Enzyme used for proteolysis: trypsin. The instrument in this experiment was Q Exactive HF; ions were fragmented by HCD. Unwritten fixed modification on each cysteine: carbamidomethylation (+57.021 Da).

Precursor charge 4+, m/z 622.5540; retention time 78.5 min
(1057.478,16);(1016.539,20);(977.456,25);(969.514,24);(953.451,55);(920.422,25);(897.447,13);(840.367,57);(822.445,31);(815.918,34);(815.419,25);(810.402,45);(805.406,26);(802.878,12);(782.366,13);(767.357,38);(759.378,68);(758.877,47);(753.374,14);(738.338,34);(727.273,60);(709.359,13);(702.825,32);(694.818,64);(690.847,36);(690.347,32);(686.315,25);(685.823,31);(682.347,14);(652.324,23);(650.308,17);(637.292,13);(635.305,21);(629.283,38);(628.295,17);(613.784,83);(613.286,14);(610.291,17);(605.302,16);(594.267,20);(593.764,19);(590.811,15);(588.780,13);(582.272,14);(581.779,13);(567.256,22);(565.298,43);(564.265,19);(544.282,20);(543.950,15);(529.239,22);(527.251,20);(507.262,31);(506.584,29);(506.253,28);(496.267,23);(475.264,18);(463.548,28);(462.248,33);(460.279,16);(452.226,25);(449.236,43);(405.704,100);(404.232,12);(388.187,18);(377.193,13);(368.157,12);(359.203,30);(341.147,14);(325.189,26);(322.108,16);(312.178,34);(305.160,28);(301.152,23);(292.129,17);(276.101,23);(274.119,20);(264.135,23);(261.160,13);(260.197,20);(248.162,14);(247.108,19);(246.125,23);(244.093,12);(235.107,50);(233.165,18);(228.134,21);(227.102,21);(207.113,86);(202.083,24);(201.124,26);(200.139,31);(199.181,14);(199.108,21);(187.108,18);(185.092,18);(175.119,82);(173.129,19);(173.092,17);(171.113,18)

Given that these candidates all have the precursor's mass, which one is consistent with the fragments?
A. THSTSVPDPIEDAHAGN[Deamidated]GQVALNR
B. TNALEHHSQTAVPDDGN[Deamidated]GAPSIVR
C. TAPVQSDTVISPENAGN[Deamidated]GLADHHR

The answer is C.

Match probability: 95%
Peaks accounted for:
173.092,b2
175.119,y1
244.093,internal AGN[Deamidated]
274.119,y4-NH3++
312.178,y2
325.189,internal PVQ
341.147,internal PEN
388.187,y11+++
449.236,y3
463.548,y13+++
564.265,y4
628.295,internal PVQSDT
635.305,y5
637.292,y12-H2O++
685.823,y13-H2O++
694.818,y13++
738.338,y14++
782.366,b8-H2O
805.406,y7
977.456,y9